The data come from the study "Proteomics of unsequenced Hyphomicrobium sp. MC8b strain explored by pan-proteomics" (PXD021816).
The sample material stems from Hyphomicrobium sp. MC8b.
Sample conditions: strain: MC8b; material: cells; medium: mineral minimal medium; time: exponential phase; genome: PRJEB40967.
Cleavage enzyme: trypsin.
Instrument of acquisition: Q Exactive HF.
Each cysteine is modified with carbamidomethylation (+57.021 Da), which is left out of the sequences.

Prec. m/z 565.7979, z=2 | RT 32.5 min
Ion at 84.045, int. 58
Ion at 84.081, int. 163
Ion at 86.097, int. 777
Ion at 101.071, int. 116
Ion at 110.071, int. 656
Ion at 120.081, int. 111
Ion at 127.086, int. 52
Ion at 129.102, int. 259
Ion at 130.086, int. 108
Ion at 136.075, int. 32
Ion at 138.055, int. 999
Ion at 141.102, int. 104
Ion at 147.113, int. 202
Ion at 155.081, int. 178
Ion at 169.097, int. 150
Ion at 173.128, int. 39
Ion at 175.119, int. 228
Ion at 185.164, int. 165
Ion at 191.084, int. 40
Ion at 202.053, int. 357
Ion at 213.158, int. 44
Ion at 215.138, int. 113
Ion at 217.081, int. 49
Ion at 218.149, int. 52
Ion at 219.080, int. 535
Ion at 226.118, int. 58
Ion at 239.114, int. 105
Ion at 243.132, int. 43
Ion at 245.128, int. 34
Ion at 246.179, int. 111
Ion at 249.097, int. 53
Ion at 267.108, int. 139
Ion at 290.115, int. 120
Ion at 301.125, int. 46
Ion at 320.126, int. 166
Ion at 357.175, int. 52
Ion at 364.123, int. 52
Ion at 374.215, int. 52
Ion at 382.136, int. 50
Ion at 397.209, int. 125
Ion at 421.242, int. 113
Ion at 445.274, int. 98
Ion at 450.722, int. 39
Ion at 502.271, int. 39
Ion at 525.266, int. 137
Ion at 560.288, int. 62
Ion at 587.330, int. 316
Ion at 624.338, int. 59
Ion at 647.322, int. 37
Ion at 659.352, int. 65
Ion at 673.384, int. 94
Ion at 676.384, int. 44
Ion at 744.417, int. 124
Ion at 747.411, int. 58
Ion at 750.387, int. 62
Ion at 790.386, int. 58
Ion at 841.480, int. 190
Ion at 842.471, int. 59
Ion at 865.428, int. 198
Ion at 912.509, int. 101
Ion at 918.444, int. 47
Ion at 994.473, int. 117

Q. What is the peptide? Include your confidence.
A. AM[Oxidation]APALDQVAK, 0.99

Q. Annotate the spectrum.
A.
84.045 → imm(Q-NH3)
84.081 → imm(K-NH3)
86.097 → imm(L/I)
101.071 → imm(Q)
129.102 → y1-H2O
130.086 → y1-NH3
147.113 → y1
155.081 → b2-CH4SO
191.084 → a2
218.149 → y2
219.080 → b2
226.118 → b3-CH4SO
290.115 → b3
357.175 → internal LDQ
397.209 → internal PALD
421.242 → y8 2+
445.274 → y4
525.266 → internal PALDQ
673.384 → y6
744.417 → y7
841.480 → y8
912.509 → y9

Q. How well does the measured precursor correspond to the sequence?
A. The error is +1.0 ppm, given a calculated m/z of 565.7973.

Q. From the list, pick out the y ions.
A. y1, y2, y4, y6, y7, y8 and y9.

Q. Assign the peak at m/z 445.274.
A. Peak at m/z 445.274, assigned y4: the last 4 residues (QVAK), charge 1+.